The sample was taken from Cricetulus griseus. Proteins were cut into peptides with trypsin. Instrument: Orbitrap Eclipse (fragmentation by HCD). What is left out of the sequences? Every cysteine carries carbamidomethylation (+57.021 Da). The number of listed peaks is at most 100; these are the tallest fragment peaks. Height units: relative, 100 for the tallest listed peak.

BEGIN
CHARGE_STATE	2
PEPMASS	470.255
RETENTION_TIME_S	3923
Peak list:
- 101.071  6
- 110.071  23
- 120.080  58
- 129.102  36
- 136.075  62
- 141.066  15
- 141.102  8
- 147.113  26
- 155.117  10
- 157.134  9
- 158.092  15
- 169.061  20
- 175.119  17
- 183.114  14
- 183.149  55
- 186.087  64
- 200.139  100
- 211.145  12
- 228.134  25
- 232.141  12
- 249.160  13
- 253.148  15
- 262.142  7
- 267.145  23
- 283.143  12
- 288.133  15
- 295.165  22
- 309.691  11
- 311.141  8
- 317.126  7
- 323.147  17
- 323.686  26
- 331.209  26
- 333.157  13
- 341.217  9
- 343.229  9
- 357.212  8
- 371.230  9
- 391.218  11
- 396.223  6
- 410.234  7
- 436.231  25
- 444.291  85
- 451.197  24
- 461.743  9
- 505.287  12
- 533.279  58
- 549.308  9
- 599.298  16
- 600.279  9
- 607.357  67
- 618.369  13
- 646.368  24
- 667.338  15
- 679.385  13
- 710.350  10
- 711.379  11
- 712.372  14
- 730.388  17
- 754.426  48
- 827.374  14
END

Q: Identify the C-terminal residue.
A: R, that is, arginine.

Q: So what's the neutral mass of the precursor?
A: 938.495 Da, calculated as (m/z − 1.00728) × 2.

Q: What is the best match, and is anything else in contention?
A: ANFYIVGR
Confidence: 99%
Also possible: none in contention

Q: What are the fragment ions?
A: 175.119 is y1 +R, 232.141 is y2 +G, 331.209 is y3 +V, 444.291 is y4 +I, 607.357 is y5 +Y, 754.426 is y6 +F, 186.087 is b2 +AN, 333.157 is b3 +F, 169.061 is b2-NH3, 158.092 is a2, 461.743 is prec-NH3(2+), 120.080 is imm F, 136.075 is imm Y

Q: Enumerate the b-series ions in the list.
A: b2 and b3.